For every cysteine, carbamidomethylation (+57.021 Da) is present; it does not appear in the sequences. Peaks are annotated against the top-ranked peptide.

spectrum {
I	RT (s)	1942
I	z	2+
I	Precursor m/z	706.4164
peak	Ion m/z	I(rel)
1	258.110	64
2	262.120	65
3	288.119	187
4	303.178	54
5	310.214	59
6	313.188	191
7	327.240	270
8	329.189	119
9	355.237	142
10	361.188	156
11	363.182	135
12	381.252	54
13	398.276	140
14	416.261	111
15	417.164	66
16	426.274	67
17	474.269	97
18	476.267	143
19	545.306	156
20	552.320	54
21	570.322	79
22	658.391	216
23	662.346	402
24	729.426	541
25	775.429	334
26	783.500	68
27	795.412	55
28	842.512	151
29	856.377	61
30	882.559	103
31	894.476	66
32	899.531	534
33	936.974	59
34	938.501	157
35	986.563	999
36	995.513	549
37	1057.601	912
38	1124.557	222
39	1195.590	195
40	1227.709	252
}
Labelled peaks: 303.18: y(2) +QR; 416.26: y(3) +L; 545.31: y(4) +E; 658.39: y(5) +L; 729.43: y(6) +A; 842.51: y(7) +I; 899.53: y(8) +G; 986.56: y(9) +S; 1057.60: y(10) +A; 1227.71: y(12) +GL; 355.24: b(4); 426.27: b(5) +A; 570.32: b(7) +SG; 552.32: b(7)-H2O; 327.24: a(4); 398.28: a(5)
Rank 1: ALGLASGIALELQR
Confidence: 99%
Modifications: none | Molecular formula: C62H110N18O19 | Calculated monoisotopic mass: 1410.8195 Da | Error: -0.9 ppm | Matched intensity: 56% | Backbone bonds with an ion: 10 of 13 | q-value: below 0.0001 | Species: Myxococcus xanthus
Further peaks fit a co-eluting peptide: TDAEGYIWLMGR, charge 2, m/z 706.34; its peaks: 288.12: b(3); 363.18: y(3); 417.16: b(4); 476.27: y(4); 662.35: y(5); 775.43: y(6); 938.50: y(7); 995.51: y(8); 1124.56: y(9); 1195.59: y(10)

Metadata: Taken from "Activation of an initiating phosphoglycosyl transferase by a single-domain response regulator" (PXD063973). The sample was prepared from Myxococcus xanthus DK 1622. Protease used: trypsin. MS instrument: Orbitrap Exploris 480 | fragmentation: HCD.